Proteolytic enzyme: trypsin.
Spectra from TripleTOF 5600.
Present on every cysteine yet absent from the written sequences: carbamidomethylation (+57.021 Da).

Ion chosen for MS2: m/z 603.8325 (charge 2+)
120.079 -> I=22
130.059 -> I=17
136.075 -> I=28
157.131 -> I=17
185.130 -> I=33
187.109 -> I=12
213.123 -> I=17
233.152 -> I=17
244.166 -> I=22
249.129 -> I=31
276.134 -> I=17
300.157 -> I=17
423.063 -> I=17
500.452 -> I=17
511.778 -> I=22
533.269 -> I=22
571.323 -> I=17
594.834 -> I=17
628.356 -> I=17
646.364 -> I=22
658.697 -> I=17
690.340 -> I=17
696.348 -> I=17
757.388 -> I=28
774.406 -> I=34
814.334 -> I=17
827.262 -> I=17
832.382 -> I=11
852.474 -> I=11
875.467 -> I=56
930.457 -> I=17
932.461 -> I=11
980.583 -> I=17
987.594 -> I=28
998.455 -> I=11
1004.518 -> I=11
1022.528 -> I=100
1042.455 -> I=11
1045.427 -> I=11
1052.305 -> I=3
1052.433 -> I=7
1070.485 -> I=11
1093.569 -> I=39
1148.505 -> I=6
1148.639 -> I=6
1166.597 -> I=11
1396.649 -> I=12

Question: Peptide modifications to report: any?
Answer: None.

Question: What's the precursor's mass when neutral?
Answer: It comes to 1205.650 Da, via (m/z − 1.00728) × 2.

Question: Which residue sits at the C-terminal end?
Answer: Lysine (K)

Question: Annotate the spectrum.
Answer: 244.166 y2 | 533.269 y5 | 646.364 y6 | 774.406 y7 | 875.467 y8 | 1022.528 y9 | 511.778 y9²⁺ | 1093.569 y10 | 185.130 b2 | 628.356 y6-H2O | 757.388 y7-NH3 | 1004.518 y9-H2O | 157.131 a2 | 594.834 p-H2O²⁺ | 120.079 immonium F

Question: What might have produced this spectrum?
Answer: LAFTQLMSAPK
Estimated probability: 99%
Not ruled out: none in contention

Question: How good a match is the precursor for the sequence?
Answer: Computed m/z 603.8312, giving +2.2 ppm error.

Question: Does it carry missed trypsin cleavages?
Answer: Missed cleavages: none.

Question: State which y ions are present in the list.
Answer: y2, y5, y6, y7, y8, y9 and y10.

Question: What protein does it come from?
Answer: Putative transposase (E5676_scaffold458G00440, A0A5D3CE46), residues 414 to 424; the same sequence is also encoded elsewhere (other genes: 2).